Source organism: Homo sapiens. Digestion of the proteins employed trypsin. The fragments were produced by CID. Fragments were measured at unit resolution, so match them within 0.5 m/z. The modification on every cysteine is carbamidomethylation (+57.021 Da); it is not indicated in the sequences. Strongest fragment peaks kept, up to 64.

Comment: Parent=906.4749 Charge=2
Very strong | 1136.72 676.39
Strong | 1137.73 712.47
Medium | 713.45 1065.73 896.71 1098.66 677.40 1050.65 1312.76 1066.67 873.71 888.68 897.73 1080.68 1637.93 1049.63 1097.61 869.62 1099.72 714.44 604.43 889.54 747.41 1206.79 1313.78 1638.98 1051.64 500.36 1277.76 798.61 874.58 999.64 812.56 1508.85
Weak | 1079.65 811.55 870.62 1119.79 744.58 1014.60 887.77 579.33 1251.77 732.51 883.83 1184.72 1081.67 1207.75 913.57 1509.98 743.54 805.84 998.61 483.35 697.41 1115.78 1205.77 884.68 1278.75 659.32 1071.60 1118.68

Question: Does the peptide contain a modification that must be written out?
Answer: Nope.

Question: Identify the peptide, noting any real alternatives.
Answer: FREQDAPVAGLQPVER
Confidence in the match: firm

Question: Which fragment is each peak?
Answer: y4-NH3 (483.35); y4 (500.36); b5-NH3 (659.32); b5 (676.39); b5 iso1 (677.40); b6 (747.41); y7 (798.61); y8 (869.62); y8 iso1 (870.62); b9 (1014.60); y10 (1065.73); y10 iso1 (1066.67); b10 (1071.60); y11-H2O (1118.68); y11-NH3 (1119.79); y11 (1136.72); y11 iso1 (1137.73); b11 (1184.72); y12 (1251.77); b12 (1312.76); b12 iso1 (1313.78); b15 (1637.93); b15 iso1 (1638.98)

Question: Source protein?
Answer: Latent-transforming growth factor beta-binding protein 2 (LTBP2, Q14767), residues 72 to 87.

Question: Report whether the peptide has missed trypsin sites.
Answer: Yes; the enzyme missed 1, after R2.

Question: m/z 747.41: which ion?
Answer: Identity of m/z 747.41: b6 - the first 6 residues (FREQDA), charge 1+.